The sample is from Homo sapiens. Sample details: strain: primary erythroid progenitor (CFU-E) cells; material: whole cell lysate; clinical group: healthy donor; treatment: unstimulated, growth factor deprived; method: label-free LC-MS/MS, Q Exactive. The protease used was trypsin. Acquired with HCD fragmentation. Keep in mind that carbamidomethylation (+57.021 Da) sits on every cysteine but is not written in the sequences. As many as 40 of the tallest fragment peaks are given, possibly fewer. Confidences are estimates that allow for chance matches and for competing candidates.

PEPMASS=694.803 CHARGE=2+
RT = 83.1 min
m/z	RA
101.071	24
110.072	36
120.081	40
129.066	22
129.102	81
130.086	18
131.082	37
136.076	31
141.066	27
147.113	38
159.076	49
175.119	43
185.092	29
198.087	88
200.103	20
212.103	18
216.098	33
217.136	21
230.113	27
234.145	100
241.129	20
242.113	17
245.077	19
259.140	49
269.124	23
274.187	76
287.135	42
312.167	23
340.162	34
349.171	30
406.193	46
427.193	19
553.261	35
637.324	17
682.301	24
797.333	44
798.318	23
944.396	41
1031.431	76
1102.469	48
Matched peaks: y1 at 147.113, y2 at 234.145, y3 at 349.171, y4 at 406.193, y5 at 553.261, y6 at 682.301, y7 at 797.333, y8 at 944.396, y9 at 1031.431, y10 at 1102.469, b2 at 159.076, b3 at 216.098, b4 at 287.135, y1-H2O at 129.102, y1-NH3 at 130.086, b2-H2O at 141.066, b3-H2O at 198.087, b4-H2O at 269.124, b5-H2O at 340.162, b6-H2O at 427.193, a2 at 131.082, a4 at 259.140, int. GA-CO at 101.071, int. GA at 129.066, int. GAA at 200.103, int. TGA-H2O at 212.103, int. TGA at 230.113, int. DE at 245.077, F immonium at 120.081
Likeliest peptide: GTGAASFDEFGN[Deamidated]SK
Reliability: 0.99
PTMs: deamidation on N12
Share of listed intensity explained: 77%
Protein: Transcription initiation factor IIB (GTF2B, Q00403)
Residues: 87-100
Order not shown by the fragments: G1-T2